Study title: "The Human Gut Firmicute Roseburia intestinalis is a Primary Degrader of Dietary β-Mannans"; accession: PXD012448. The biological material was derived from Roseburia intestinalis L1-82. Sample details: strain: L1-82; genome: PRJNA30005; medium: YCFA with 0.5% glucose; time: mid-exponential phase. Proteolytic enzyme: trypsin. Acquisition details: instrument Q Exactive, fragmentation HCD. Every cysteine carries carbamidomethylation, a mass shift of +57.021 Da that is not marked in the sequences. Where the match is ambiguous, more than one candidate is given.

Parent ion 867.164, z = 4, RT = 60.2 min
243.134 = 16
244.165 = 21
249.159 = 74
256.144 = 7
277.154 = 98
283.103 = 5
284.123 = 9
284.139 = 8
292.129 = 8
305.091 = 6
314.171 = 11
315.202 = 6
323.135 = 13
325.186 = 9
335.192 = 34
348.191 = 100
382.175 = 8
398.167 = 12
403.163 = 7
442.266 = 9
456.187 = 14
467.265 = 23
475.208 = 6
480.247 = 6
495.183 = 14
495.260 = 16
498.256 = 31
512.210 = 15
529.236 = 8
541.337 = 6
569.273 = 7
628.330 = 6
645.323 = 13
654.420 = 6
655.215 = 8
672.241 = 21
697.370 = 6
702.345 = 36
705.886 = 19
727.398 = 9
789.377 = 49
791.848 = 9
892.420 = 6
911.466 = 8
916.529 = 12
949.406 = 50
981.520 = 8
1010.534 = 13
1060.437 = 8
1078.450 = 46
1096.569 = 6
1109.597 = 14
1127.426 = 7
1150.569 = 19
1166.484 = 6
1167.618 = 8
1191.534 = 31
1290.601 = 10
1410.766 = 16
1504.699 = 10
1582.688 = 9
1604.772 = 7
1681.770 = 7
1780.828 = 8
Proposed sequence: IYAFPDANNCPWGDLKVDVVLECSGFYTSK - 99%
Matched intensity: 76%; Cleavages seen: 15 of 29; Taxon: Roseburia intestinalis; Precursor neutral mass: 3464.627 Da
Fragment matches: 348.191 [b3], 277.154 [b2], 249.159 [a2], 949.406 [y8], 789.377 [y7], 1078.450 [y9], 702.345 [y6], 335.192 [y3], 1191.534 [y10], 498.256 [y4], 467.265 [a4], 672.241 [int. PDANNC], 1150.569 [y20(2+)], 243.134 [int. LE], 495.260 [b4], 512.210 [int. PDANN], 456.187 [int. PWGD], 645.323 [y5], 398.167 [int. PDAN], 314.171 [int. VDV], 1290.601 [y11], 1504.699 [y13], 442.266 [int. KVDV], 284.123 [int. PDA], 284.139 [int. PW], 1060.437 [y9-H2O], 382.175 [int. YAF], 292.129 [int. SGF], 256.144 [int. PW-CO], 569.273 [int. PWGDL], 403.163 [int. LEC], 1166.484 [b10], 892.420 [b8], 697.370 [int. PWGDLK], 480.247 [y4-H2O], 305.091 [int. CSG], 475.208 [y8(2+)]